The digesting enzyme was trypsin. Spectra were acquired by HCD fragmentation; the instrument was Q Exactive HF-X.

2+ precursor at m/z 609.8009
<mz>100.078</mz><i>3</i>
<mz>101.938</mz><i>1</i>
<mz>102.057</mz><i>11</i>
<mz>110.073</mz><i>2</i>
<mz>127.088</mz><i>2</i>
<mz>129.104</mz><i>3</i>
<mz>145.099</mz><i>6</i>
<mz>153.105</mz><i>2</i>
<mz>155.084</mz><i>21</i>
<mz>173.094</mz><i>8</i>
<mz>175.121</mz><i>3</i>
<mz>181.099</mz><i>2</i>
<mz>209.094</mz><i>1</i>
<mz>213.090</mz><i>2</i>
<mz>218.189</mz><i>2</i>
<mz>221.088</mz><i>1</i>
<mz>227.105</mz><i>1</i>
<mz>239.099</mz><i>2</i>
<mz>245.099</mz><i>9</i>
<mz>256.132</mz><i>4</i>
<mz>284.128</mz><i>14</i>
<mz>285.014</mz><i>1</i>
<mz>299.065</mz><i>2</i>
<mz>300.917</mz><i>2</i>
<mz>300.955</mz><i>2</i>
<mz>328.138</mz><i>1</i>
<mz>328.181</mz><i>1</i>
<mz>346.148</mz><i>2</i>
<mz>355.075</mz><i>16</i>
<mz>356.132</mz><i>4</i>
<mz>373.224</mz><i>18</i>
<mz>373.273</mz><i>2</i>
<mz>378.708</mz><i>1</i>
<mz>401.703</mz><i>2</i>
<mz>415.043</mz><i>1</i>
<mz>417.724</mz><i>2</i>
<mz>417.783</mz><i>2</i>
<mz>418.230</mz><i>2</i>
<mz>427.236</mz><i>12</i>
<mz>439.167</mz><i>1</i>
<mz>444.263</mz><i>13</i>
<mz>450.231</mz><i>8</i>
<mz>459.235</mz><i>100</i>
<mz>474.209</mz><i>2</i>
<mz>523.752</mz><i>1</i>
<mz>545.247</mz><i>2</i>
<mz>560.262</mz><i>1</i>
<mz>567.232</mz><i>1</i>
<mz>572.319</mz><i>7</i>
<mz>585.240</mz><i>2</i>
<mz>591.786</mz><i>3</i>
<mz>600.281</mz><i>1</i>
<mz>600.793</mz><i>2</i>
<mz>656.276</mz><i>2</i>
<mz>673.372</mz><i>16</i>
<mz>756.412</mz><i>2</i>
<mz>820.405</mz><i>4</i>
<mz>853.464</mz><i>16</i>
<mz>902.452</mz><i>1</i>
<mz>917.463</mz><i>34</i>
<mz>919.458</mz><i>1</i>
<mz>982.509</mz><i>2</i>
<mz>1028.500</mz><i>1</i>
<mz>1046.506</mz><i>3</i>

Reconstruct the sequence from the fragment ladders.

Precursor (2+) at m/z 609.8009: neutral mass 1217.587 Da.

With water plus a proton (19.018) as the starting point, the y ladder from the C-terminus reads:
y1 175.121: +156.103 = R
y3 373.224: +198.103 = a gap (could be P + T, in either order)
y4 444.263: +71.039 = A
y5 572.319: +128.056 = Q
y6 673.372: +101.053 = T
y7 820.405: +147.033 = M(+15.99)
y8 917.463: +97.058 = P
y9 1046.506: +129.043 = E
The gap from the last y ion to the whole peptide (MH+) is 172.09, which corresponds to a gap (could be A + T, in either order)

Sequence with mass gaps: (172.09 Da)EPM(ox)TQA(198.103 Da)R.

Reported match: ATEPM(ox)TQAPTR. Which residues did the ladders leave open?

172.09 Da is AT, whose residues add up to 172.085.
198.103 Da is PT, whose residues add up to 198.100.
Total: 1217.571 Da calculated, 1217.587 Da from the precursor.

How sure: 0.99
Identified fragments: 102.06 is imm. E; 145.10 is a2; 155.08 is b2-18; 173.09 is b2; 175.12 is y1; 209.09 is internal-EP-18; 227.11 is internal-EP; 245.10 is internal-PM(ox); 284.13 is b3-18; 328.14 is internal-PM(ox)T-18; 328.18 is y6-18^2; 346.15 is internal-PM(ox)T; 373.22 is y3; 401.70 is y7-18^2; 427.24 is y4-17; 444.26 is y4; 450.23 is y8-18^2; 459.24 is y8^2; 474.21 is internal-PM(ox)TQ; 523.75 is y9^2; 545.25 is internal-PM(ox)TQA; 572.32 is y5; 600.79 is precursor-18^2; 673.37 is y6; 756.41 is y7-64; 820.41 is y7; 853.46 is y8-64; 917.46 is y8; 982.51 is y9-64; 1028.50 is y9-18; 1046.51 is y9